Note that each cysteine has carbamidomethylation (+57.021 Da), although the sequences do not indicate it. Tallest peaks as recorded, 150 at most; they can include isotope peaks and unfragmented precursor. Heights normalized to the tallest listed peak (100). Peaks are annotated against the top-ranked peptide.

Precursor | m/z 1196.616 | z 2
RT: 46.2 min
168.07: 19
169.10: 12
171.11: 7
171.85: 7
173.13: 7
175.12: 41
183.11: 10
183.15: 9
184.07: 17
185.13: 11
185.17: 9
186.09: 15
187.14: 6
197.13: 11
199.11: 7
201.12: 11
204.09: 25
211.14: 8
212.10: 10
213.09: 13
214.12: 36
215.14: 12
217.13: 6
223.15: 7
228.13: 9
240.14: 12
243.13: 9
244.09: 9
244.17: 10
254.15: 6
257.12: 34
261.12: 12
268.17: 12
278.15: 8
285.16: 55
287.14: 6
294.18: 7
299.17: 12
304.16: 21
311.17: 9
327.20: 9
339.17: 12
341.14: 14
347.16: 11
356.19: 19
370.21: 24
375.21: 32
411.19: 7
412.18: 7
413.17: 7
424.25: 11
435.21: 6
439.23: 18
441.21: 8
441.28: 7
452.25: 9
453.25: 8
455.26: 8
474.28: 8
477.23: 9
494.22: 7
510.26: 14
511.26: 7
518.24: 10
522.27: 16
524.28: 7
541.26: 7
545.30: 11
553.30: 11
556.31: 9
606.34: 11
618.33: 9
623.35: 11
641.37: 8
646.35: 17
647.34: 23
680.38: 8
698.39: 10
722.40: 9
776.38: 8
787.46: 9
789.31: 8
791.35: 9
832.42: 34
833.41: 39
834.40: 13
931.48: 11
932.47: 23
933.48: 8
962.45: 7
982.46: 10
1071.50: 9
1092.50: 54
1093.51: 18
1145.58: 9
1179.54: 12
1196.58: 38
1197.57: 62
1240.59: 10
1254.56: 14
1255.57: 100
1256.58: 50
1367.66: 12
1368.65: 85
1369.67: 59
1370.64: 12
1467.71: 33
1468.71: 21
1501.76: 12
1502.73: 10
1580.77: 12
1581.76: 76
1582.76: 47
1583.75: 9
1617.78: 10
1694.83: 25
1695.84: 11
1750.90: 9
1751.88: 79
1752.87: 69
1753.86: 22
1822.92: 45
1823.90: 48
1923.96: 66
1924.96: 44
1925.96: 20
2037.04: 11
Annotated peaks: {"175.12": "y1 +R", "304.16": "y2 +E", "647.34": "y5 +TLQ(+0.98)", "776.38": "y6 +E", "833.41": "y7 +G", "932.47": "y8 +V", "1092.50": "y9 +C", "1255.57": "y10 +Y", "1368.65": "y11 +I", "1467.71": "y12 +V", "1581.76": "y13 +N", "1694.83": "y14 +L", "1751.88": "y15 +G", "1822.92": "y16 +A", "1923.96": "y17 +T", "2037.04": "y18 +L", "214.12": "b2 +VN", "285.16": "b3 +A", "356.19": "b4 +A", "641.37": "b7 +LTA", "698.39": "b8 +G", "287.14": "y2-NH3", "339.17": "b4-NH3", "452.25": "b5-NH3", "553.30": "b6-NH3", "623.35": "b7-H2O", "680.38": "b8-H2O", "171.11": "internal GL", "185.13": "internal AL", "186.09": "internal NA", "187.14": "internal LT-CO", "197.13": "internal LT-H2O", "215.14": "internal LT", "228.13": "internal LN", "243.13": "internal LQ(+0.98)", "257.12": "internal NAA", "370.21": "internal NAAL", "834.40": "y7 isotope", "933.48": "y8 isotope", "1093.51": "y9 isotope", "1256.58": "y10 isotope", "1468.71": "y12 isotope", "1582.76": "y13 isotope", "1695.84": "y14 isotope", "1924.96": "y17 isotope", "1925.96": "y17 2nd isotope"}
Candidate peptides:
  VNAALTAGLNVIYCVGETLQ(+0.98)ER [good, 90%]
Modifications: deamidation on Q20 | Chemical formula: C103H170N28O35S | Intensity explained: 54% | Bond coverage: 18 of 21 | Measured neutral mass: 2391.217 Da | Order taken from the database: V1-N2, T18-Q20

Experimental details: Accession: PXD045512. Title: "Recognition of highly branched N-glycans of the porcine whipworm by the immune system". The specimen is from Trichuris suis. The study characterises N-glycans of the porcine whipworm Trichuris suis and tests their recognition by lectins, C-reactive protein and infected pig sera using a natural glycan microarray. The deposited LC-MS/MS run is a proteomic identification of a selected SDS-PAGE gel band from worm material. enzyme=trypsin. Spectra from Q Exactive.